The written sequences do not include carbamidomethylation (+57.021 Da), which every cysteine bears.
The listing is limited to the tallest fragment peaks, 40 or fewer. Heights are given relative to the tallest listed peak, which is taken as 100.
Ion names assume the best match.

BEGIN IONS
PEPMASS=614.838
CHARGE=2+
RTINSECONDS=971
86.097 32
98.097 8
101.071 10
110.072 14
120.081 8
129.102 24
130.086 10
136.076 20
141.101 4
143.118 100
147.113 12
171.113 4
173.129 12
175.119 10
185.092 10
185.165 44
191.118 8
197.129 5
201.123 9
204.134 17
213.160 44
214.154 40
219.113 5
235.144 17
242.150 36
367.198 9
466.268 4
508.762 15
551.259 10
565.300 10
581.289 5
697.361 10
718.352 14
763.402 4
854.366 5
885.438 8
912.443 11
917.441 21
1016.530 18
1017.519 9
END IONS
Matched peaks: imm. L/I at 86.097, imm. Q at 101.071, imm. H at 110.072, imm. Y at 136.076, internal-VA-CO at 143.118, internal-VA at 171.113, a2+ at 185.165, y2+ at 204.134, b2+ at 213.160, y3+ at 367.198, y4+ at 466.268, y9++ at 508.762, y10++ at 565.300, y5+ at 581.289, y6+ at 718.352, b7+ at 763.402, y8+ at 917.441, y9+ at 1016.530
Match: VLVAQHDVYKG
ID confidence: very strong, 99%
Mods: none
Molecular formula: C56H89N15O16
Monoisotopic mass: 1227.6612 Da
Cleavages seen: 8 of 10
Observed mass: 1227.661 Da
Residues whose order the peaks leave open: A4-Q5, K10-G11

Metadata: Origin (species): Homo sapiens. Recorded for this sample: run type: fraction series; strain: MHCC97H; material: cells; health: hepatocellular carcinoma; method: Q Exactive, data-dependent LC-MS/MS; fraction: fraction 1. Note that fragmentation was by HCD.